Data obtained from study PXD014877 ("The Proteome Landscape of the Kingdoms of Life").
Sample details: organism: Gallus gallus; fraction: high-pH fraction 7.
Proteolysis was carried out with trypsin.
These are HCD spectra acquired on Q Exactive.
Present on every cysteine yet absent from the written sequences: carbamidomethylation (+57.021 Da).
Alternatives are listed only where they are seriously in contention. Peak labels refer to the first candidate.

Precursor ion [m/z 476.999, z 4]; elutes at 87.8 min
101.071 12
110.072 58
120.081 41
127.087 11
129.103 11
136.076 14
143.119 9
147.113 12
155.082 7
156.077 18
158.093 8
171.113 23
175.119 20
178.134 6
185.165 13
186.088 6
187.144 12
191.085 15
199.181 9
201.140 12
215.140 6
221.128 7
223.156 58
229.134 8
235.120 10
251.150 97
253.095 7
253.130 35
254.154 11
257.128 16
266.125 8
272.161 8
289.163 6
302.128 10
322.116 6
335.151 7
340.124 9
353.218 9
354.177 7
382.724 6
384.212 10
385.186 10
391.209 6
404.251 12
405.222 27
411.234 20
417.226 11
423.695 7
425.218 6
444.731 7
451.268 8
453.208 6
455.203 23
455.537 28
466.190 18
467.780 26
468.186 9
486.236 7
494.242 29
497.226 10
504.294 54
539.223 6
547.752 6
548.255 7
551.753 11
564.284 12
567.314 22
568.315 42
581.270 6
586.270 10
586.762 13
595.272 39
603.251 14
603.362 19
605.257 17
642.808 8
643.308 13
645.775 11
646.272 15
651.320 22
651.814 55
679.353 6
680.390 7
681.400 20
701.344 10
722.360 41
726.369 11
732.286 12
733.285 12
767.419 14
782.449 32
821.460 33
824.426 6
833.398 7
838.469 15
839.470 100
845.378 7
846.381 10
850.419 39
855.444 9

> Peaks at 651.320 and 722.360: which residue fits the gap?
The residue mass of alanine (A) is 71.037, which matches the gap of 71.040.

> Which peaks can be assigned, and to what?
- imm Q, 101.071
- imm H, 110.072
- imm F, 120.081
- PG-28 internal, 127.087
- PG internal, 155.082
- y1-17, 158.093
- y1, 175.119
- a2, 223.156
- b2, 251.150
- DH internal, 253.095
- HQ internal, 266.125
- y2, 289.163
- SDH-18 internal, 322.116
- SDH internal, 340.124
- PGVV internal, 353.218
- b4, 405.222
- y3, 417.226
- LSDH internal, 453.208
- SDHQ internal, 468.186
- y8^2, 494.242
- b5, 504.294
- y9^2, 551.753
- y10-18^2, 586.270
- y10-17^2, 586.762
- y10^2, 595.272
- b6, 603.362
- y11-18^2, 642.808
- y11-18^2 iso1, 643.308
- y5, 651.320
- y11^2, 651.814
- y12^2, 701.344
- y6, 722.360
- y7-17, 833.398
- y7, 850.419

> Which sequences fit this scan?
HIPGVVLSDHQASFQNR
Estimated confidence: 99%

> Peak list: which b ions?
b2, b4, b5 and b6.

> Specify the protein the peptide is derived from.
Nicastrin (NCSTN, A0A8V1A555, Gallus gallus), residues 453 to 469 (other genes whose proteins hold it: 1).

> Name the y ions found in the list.
y1, y2, y3, y5, y6, y7, y8, y9, y10, y11 and y12.

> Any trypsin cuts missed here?
No, none.